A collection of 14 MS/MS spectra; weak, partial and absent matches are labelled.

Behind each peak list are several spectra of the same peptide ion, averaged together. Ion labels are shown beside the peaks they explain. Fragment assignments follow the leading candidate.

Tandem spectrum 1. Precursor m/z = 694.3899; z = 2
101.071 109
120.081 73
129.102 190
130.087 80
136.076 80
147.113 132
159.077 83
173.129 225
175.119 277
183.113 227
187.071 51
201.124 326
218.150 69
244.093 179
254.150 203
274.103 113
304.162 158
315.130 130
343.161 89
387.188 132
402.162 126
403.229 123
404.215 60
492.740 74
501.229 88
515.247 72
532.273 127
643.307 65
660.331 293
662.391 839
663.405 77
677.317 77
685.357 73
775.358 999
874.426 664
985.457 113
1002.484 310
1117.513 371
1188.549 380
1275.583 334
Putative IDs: no confident match

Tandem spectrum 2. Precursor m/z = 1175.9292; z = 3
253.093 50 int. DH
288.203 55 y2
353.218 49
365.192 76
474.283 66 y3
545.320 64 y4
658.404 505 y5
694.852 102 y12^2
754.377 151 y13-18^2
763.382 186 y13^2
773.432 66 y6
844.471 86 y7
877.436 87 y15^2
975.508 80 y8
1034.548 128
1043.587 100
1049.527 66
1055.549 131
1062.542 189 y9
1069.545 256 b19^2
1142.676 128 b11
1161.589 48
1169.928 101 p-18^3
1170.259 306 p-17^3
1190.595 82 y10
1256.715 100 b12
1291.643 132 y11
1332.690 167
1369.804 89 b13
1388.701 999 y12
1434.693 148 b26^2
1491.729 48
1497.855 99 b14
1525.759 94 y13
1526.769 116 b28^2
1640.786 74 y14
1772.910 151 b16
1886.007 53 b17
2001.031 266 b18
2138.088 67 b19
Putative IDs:
#1 Q(pyro)GVLPQRPALVNLQC(cam)DIDHPTQSMADLAWLR [99%]
PTMs: cyclisation to pyroglutamate on Q1 and carbamidomethylation on C15
Explained intensity: 86%
From protein: Putative carbamoyltransferase YgeW (ygeW, Q46803)

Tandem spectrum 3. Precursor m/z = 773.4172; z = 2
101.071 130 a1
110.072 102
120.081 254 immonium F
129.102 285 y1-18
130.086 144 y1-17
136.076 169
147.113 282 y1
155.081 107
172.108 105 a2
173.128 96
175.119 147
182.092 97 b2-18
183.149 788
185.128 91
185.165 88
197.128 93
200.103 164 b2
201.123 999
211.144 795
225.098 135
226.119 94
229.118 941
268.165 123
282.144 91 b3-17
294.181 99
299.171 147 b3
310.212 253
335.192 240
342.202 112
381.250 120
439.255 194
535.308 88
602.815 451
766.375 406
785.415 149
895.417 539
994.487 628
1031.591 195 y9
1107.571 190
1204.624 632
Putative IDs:
#1 QAVTN(deam)PQNTLFAIK [85%]
PTMs: deamidation on N5
Explained intensity: 18%
From protein: Chaperone protein DnaK (dnaK, P0A6Y8)

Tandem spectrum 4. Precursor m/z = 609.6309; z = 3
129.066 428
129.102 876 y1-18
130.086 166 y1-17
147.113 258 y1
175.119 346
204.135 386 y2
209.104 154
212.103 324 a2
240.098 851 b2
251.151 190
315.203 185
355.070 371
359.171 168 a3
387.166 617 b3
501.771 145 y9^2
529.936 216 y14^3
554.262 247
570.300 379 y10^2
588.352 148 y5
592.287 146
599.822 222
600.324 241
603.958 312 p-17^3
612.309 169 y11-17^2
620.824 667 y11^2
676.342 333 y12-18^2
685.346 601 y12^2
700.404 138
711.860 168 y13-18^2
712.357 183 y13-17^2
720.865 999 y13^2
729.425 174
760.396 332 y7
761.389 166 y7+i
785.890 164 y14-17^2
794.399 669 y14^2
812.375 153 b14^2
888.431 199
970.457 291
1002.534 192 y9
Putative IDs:
#1 Q(pyro)QFAETHNKGDRVEGK [99%]
PTMs: cyclisation to pyroglutamate on Q1
Explained intensity: 74%
From protein: Small ribosomal subunit protein bS1 (rpsA, P0AG67)

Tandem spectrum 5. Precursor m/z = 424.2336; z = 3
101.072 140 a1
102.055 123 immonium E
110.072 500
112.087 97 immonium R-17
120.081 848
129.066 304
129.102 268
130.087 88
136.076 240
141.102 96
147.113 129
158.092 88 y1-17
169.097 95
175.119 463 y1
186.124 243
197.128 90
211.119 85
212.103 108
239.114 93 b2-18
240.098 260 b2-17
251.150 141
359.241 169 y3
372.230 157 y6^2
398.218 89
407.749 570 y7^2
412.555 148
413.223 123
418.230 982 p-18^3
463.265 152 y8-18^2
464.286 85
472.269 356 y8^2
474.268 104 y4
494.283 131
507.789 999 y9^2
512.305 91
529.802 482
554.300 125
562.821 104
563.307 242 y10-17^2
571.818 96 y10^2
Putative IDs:
#1 QQAEALRDALR [99%]
PTMs: none
Explained intensity: 52%

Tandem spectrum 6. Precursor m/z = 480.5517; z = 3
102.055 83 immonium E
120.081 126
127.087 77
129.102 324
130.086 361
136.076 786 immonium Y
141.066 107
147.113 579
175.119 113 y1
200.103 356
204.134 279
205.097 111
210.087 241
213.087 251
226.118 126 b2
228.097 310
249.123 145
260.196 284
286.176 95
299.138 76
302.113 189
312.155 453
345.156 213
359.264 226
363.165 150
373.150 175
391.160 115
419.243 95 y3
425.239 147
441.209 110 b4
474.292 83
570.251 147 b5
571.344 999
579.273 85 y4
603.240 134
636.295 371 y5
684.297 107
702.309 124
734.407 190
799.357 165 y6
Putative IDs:
#1 PQSQEAYGC(cam)MLR [99%]
PTMs: carbamidomethylation on C9
Explained intensity: 23%
From protein: Glutamate/aspartate import solute-binding protein (gltI, P37902)

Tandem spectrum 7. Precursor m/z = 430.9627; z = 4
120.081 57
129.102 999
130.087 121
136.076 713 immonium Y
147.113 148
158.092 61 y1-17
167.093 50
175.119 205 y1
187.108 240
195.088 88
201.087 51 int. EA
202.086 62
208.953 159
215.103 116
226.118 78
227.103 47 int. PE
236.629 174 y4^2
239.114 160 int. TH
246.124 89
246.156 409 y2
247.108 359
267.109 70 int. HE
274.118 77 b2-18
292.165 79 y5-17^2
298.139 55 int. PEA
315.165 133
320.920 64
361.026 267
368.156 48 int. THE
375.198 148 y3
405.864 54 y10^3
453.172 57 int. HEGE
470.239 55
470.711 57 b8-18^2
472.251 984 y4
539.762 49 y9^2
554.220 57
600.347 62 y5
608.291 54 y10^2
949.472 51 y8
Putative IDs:
#1 QYLTHEGEYKPEAR [99%]
PTMs: none
Explained intensity: 54%
From protein: Inner membrane protein RclC (rclC, P75685)

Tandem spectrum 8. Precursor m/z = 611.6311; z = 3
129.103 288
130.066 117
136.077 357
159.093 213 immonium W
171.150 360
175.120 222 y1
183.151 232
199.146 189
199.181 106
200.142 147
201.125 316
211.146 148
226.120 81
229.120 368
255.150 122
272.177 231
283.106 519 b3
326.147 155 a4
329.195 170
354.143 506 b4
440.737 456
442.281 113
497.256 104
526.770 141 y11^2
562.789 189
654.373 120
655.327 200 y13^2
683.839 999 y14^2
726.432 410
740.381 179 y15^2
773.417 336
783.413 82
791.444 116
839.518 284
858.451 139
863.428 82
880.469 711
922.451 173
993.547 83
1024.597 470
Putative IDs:
#1 Q(pyro)GNALGWATAGGSGFRGSR [90%]
PTMs: cyclisation to pyroglutamate on Q1
Explained intensity: 31%
From protein: Small ribosomal subunit protein uS11 (rpsK, P0A7R9)

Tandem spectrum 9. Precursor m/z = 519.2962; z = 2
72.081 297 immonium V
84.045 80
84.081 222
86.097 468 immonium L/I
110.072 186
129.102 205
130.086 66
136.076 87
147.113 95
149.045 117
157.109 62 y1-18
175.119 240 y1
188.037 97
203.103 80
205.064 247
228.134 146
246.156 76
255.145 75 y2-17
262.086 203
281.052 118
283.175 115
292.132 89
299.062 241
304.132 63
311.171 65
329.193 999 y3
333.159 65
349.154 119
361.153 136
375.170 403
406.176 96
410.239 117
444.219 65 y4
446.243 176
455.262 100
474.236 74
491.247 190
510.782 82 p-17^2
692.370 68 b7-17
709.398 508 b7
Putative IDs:
#1 RAGLPVN(deam)GPR [90%]
PTMs: deamidation on N7
Explained intensity: 41%
From protein: 3-dehydroquinate synthase (aroB, P07639)

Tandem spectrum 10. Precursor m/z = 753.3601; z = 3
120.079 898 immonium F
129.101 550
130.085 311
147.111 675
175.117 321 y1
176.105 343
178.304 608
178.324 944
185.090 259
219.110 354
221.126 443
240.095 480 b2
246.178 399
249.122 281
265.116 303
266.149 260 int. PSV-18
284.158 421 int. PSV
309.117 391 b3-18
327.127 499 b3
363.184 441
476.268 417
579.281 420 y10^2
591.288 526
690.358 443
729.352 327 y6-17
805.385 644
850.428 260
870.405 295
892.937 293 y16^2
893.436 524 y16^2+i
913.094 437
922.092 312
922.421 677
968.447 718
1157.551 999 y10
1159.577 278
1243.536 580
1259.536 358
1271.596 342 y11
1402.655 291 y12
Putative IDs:
#1 Q(pyro)QSFPSVVMNPQDAHSAYIR [90%]
PTMs: cyclisation to pyroglutamate on Q1
Explained intensity: 35%
From protein: Constitutive ornithine decarboxylase (speC, P21169)

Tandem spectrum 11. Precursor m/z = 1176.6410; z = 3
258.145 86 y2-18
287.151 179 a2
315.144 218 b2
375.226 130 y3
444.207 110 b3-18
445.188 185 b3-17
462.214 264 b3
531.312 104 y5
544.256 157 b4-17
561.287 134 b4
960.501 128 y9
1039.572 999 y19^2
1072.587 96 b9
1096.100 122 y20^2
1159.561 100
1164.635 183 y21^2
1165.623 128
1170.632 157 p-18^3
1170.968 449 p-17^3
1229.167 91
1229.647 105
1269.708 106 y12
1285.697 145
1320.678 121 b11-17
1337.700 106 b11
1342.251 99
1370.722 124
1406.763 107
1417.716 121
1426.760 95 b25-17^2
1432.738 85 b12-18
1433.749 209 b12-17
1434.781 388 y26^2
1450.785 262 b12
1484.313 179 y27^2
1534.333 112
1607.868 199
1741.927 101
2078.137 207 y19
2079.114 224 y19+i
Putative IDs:
#1 QWFVVGELLQHLPPEDRITPIVGMLQGVVEK [90%]
PTMs: none
Explained intensity: 80%
From protein: Ribosomal RNA large subunit methyltransferase M (rlmM, P0ADR6)

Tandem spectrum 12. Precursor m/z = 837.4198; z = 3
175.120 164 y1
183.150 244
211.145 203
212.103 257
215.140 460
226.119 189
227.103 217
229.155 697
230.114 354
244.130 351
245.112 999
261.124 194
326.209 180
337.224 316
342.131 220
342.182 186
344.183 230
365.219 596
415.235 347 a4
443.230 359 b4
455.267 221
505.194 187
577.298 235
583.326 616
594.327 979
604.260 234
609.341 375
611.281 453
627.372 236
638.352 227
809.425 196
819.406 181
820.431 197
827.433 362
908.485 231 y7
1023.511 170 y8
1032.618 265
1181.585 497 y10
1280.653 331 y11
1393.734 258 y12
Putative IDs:
#1 Q(pyro)AFIAPEDYVIVSADYSQIELR [90%]
PTMs: cyclisation to pyroglutamate on Q1
Explained intensity: 18%
From protein: DNA polymerase I (polA, P00582)

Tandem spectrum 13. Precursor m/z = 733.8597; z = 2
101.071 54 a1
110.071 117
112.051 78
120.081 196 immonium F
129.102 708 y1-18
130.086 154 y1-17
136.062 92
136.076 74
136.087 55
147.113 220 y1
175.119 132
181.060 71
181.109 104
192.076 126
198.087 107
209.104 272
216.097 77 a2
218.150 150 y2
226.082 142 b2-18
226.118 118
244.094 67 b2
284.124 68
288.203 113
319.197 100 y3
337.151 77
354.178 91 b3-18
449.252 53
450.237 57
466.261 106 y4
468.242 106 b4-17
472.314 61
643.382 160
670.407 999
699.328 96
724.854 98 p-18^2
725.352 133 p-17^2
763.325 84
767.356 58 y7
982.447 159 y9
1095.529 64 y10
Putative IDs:
#1 QDKISQDADFTAK [99%]
PTMs: none
Explained intensity: 46%

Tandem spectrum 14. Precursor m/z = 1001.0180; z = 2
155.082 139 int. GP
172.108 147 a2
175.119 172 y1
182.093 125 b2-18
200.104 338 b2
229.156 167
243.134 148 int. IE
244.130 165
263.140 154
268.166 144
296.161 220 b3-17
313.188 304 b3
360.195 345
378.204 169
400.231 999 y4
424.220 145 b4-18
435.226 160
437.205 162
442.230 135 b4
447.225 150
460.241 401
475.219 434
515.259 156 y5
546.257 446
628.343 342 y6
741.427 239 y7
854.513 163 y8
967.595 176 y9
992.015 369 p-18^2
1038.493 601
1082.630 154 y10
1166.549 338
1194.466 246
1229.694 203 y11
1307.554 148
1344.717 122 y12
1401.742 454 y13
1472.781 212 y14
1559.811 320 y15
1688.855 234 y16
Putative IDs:
#1 QAIESAGDFDLLILDGPAR [99%]
PTMs: none
Explained intensity: 59%

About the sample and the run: Derived from Escherichia coli. For these spectra the fragmentation method was HCD.